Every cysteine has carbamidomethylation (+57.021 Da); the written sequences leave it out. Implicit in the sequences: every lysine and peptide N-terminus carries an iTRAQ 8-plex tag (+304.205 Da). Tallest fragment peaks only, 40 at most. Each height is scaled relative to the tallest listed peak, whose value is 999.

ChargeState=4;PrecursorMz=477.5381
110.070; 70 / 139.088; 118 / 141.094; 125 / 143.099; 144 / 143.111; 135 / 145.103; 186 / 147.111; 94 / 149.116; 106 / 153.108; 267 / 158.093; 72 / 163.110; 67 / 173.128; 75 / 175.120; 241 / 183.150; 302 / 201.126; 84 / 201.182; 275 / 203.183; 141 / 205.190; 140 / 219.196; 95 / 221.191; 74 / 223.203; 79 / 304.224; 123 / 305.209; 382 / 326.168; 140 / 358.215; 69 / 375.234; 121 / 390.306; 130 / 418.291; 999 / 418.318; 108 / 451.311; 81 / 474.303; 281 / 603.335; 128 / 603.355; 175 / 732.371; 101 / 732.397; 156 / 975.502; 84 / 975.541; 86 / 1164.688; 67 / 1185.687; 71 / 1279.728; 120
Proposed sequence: LPIDKEEVSLR
Confidence: very strong
Modifications: only the fixed ones; Elemental formula: C71[13C]14H147N21[15N]2O25; Cleavages seen: 8 of 10; Source protein: Structural maintenance of chromosomes protein (SMC3, A0ABI7W0R9); Location: 89-99; Measured neutral mass: 1906.123 Da; Residues whose order the peaks leave open: P2-I3, S9-L10
Ion assignments:
- y1-NH3, 158.093
- y1, 175.120
- y3-NH3, 358.215
- y3, 375.234
- a1, 390.306
- b1, 418.291
- y4, 474.303
- y5, 603.355
- y6, 732.397
- y7, 1164.688
- y8, 1279.728

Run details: The sample comes from Felis catus. The sample: time: 7 days post-infection. The proteins had been digested by trypsin. Spectrometer: TripleTOF 5600.